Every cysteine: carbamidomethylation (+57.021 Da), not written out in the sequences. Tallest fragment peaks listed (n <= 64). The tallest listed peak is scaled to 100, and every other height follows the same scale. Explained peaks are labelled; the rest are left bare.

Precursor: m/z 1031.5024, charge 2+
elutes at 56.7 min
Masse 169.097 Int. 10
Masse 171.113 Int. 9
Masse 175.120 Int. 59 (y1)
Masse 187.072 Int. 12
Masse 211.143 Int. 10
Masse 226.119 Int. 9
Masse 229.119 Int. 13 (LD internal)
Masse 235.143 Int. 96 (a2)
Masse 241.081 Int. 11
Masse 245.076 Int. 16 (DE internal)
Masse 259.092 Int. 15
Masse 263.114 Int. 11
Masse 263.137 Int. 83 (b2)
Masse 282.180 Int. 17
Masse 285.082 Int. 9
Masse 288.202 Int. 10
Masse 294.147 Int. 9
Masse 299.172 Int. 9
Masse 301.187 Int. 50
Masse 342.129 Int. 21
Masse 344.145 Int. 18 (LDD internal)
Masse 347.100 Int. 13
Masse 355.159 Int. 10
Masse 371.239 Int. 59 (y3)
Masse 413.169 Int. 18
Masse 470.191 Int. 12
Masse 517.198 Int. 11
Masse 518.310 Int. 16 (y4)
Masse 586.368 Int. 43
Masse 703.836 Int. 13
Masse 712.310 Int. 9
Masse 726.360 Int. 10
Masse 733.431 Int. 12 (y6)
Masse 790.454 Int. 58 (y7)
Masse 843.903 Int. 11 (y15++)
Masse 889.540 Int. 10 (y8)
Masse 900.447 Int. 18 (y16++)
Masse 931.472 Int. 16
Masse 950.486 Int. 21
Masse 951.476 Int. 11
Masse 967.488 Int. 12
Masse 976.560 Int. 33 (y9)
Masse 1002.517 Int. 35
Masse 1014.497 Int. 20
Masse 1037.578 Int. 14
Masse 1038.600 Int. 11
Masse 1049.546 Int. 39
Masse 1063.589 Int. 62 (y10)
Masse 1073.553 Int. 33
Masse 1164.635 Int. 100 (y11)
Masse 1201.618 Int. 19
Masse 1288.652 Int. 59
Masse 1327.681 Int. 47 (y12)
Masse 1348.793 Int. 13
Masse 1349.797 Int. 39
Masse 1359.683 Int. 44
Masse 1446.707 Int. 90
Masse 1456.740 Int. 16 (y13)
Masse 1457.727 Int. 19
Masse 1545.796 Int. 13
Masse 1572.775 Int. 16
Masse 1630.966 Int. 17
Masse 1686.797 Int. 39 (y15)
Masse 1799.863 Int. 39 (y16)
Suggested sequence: YVLDDEYTSSVGSKFPVR
Confidence in the match: 90%
Not ruled out: nothing close
PTMs: none; Matched intensity: 48%; Backbone bonds with an ion: 13 of 17; Source protein: Tyrosine-protein kinase BTK (BTK, Q06187); Residues: 545-562; Taxon: Homo sapiens; Precursor neutral mass: 2060.990 Da; Residues whose order the peaks leave open: Y1-V2, S13-K14, P16-V17

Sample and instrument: Sampled organism(s): Homo sapiens. Sample details: clinical group: rheumatoid arthritis; material: CD56+ NK cells; treatment: tocilizumab; time: 4 months; method: LC-MS/MS Q Exactive. The peptides result from digestion with trypsin. The fragments were produced by HCD.